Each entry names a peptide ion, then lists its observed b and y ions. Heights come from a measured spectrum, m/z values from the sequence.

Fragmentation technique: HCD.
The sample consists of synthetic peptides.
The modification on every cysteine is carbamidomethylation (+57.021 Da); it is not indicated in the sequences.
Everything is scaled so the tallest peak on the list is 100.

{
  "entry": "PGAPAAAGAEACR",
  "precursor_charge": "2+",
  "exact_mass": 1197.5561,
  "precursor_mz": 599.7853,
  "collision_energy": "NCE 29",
  "mz_values": [155.081,175.119,226.119,323.171,394.208,465.246,487.230,522.748,535.229,536.283,551.259,663.288,734.325,805.362,876.399,973.452],
  "intensity_values": [27,7,58,8,8,17,100,23,10,17,7,38,38,33,21,73],
  "ion": ["b2","y1","b3","b4","b5","b6","y10(2+)","y11(2+)","y4","b7","y12(2+)","y6","y7","y8","y9","y10"]
}

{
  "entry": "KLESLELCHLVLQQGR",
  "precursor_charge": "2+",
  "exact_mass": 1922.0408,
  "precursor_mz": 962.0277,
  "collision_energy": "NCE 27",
  "mz_values": [175.119,232.140,242.186,360.199,371.229,458.261,488.258,571.345,601.342,612.326,612.338,676.859,700.410,776.917,813.472,813.494,841.438,897.980,950.553,973.502,1110.561,1110.584,1223.645,1223.668,1322.714,1352.710,1435.798,1465.794],
  "intensity_values": [14,16,5,22,17,9,47,24,60,8,8,7,85,31,74,74,77,65,57,25,100,100,78,78,23,33,7,9],
  "ion": ["y1","y2","b2","y3","b3","b4","y4","b5","y5","b10(2+)","y10(2+)","y11(2+)","y6","y13(2+)","b7","y7","y14(2+)","y15(2+)","y8","b8","b9","y9","b10","y10","b11","y11","b12","y12"]
}

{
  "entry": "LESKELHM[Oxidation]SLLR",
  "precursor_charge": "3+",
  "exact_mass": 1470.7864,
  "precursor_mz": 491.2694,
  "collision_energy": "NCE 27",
  "mz_values": [175.119,243.134,288.203,318.181,330.166,386.710,401.287,419.227,443.252,458.261,488.319,492.745,507.774,536.261,571.821,587.304,592.803,615.337,635.354,649.345,679.858,700.388,772.413,837.446,885.497,1014.540],
  "intensity_values": [4,24,2,2,1,5,2,7,7,5,11,4,6,1,8,4,1,100,13,1,36,2,6,2,3,3],
  "ion": ["y1","b2","y2","y5(2+)","b3","y6(2+)","y3","b7(2+)","y7(2+)","b4","y4","b8(2+)","y8(2+)","b9(2+)","y9(2+)","b5","b10(2+)","y10(2+)","y5","b11(2+)","y11(2+)","b6","y6","b7","y7","y8"]
}

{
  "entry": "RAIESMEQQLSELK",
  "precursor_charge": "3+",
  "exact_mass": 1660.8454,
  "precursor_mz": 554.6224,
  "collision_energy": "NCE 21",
  "mz_values": [147.113,260.197,341.230,344.676,359.211,389.239,409.197,423.240,470.272,473.227,476.271,487.761,537.256,553.282,557.304,589.356,593.798,596.798,637.314,688.345,701.835,717.414,758.377,817.387,845.473,945.446,974.515,1073.504],
  "intensity_values": [18,18,10,7,10,15,42,19,24,23,69,11,54,4,74,77,25,1,10,100,8,64,6,50,52,15,25,11],
  "ion": ["y1","y2","b3","b6(2+)","y6(2+)","y3","b7(2+)","y7(2+)","b4","b8(2+)","y4","y8(2+)","b9(2+)","y9(2+)","b5","y5","b10(2+)","y10(2+)","b11(2+)","b6","b12(2+)","y6","b13(2+)","b7","y7","b8","y8","b9"]
}

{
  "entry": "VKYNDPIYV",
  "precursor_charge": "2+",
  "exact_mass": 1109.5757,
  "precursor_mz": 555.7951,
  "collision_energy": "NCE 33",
  "mz_values": [118.086,228.171,281.150,359.182,391.234,505.277,620.304,717.357,830.441,993.504],
  "intensity_values": [28,12,100,6,5,10,48,16,85,8],
  "ion": ["y1","b2","y2","b6(2+)","b3","b4","b5","b6","b7","b8"]
}

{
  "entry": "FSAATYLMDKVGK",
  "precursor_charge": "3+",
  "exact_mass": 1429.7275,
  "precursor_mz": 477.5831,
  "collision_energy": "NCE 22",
  "mz_values": [147.113,204.134,216.152,235.108,303.203,306.145,339.186,377.182,395.728,431.298,527.784,546.325,563.302,598.821,641.293,642.337,677.365,754.377,790.449,953.512,1054.560],
  "intensity_values": [2,4,1,24,1,1,2,1,3,4,17,8,24,100,3,88,17,1,8,5,2],
  "ion": ["y1","y2","y4(2+)","b2","y3","b3","y6(2+)","b4","y7(2+)","y4","y9(2+)","y5","y10(2+)","y11(2+)","b6","y12(2+)","y6","b7","y7","y8","y9"]
}

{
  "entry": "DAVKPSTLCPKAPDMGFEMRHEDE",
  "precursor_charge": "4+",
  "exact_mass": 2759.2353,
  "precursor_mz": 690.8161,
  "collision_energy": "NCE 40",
  "mz_values": [148.060,187.071,263.087,286.140,414.235,473.190,511.287,529.189,575.235,640.755,685.290,699.367,740.877,746.795,782.314,812.451,816.331,846.361,894.888,945.373,972.482,1092.442,1149.463,1280.503,1395.530,1492.583],
  "intensity_values": [57,100,20,60,9,11,11,24,10,14,17,20,12,24,12,17,53,7,15,43,14,12,41,23,10,16],
  "ion": ["y1","b2","y2","b3","b4","y7(2+)","b5","y4","y9(2+)","y10(2+)","y5","b7","b14(2+)","y12(2+)","y13(2+)","b8","y6","y14(2+)","y15(2+)","y7","b9","y8","y9","y10","y11","y12"]
}